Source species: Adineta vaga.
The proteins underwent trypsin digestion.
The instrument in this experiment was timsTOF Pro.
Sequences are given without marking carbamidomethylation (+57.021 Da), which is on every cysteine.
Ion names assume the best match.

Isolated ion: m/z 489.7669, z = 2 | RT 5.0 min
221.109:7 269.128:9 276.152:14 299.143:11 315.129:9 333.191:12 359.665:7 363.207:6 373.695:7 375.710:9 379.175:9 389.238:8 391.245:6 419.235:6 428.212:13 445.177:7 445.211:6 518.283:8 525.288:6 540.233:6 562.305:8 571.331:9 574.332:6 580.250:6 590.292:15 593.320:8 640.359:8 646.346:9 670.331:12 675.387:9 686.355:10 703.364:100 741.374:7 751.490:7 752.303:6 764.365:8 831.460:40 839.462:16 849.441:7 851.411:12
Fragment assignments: [(276.152, "y_2 +EK"), (389.238, "y_3 +I"), (518.283, "y_4 +E"), (646.346, "y_5 +Q"), (831.460, "y_7 +KG"), (333.191, "b_3 +FKG"), (590.292, "b_5 +QE"), (703.364, "b_6 +I"), (686.355, "b_6-NH3"), (315.129, "int. GQE"), (428.212, "int. GQEI")]
Putative peptide: FKGQEIEK (very strong)
PTMs: none; Chemical formula: C44H71N11O14; Calculated monoisotopic mass: 977.5182 Da; Precursor mass error: +1.1 ppm; Bond coverage: 5 of 7; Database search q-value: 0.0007; Observed mass: 977.519 Da; Stretches of unproven order: K2-G3, E7-K8